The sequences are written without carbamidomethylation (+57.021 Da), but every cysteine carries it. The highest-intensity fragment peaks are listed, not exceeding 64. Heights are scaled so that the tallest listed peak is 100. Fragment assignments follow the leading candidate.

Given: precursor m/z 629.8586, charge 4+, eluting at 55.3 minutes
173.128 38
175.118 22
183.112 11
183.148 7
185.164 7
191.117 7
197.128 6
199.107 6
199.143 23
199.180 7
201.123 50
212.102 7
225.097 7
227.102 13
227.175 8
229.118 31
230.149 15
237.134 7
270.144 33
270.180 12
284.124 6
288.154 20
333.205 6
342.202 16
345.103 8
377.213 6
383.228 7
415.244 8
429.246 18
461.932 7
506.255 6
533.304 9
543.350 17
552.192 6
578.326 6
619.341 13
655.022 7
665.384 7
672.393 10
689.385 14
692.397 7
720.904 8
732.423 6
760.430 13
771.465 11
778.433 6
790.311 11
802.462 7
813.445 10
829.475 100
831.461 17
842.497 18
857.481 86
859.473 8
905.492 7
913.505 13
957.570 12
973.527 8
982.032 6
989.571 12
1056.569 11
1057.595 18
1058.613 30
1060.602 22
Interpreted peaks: {"y1 +R": 175.118, "y3 +TT": 377.213, "y4 +E": 506.255, "y5 +L": 619.341, "y6 +L": 732.423, "y7 +P": 829.475, "y7++": 415.244, "y8 +K": 957.570, "y9 +T": 1058.613, "y12++ +PEV": 692.397, "y12+++": 461.932, "y13++ +G": 720.904, "y15++ +AN": 813.445, "y17++ +SL": 913.505, "y18++ +H": 982.032, "y18+++": 655.022, "b2 +ID": 229.118, "b3 +I": 342.202, "b7-H2O": 760.430, "a2": 201.123, "internal PE-CO": 199.107, "internal IL-CO": 199.180, "internal HS": 225.097, "internal PE": 227.102, "internal IL": 227.175, "internal TK": 230.149, "internal VH": 237.134, "internal GPE": 284.124}
Rank 1: IDILVHSLANGPEVTKPLLETTR
Match probability: 99%
Other contenders: none found
Formula: C112H190N30O35; Theoretical neutral mass: 2515.4010 Da; Precursor error: +1.7 ppm; Share of listed intensity explained: 46%; Cleavages seen: 15 of 22; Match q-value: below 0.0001; Species: Phaeodactylum tricornutum; Precursor neutral mass: 2515.405 Da; Residues whose order the peaks leave open: I1-D2, L4-V5, S7-L8, A9-N10, P12-V14
Another precursor seems to contribute: VVAFAVEPLSVK/2 at m/z 629.87, with b2 199.143, b3 270.180, y5 543.350, y6 672.393, y8 842.497, y10 1060.602

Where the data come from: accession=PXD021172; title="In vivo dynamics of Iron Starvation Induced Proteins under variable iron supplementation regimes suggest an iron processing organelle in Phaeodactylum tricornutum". Species sampled: Phaeodactylum tricornutum. Recorded for this sample: material: cells. The protein sample was treated with trypsin for digestion. The measurements were made on Q Exactive Plus.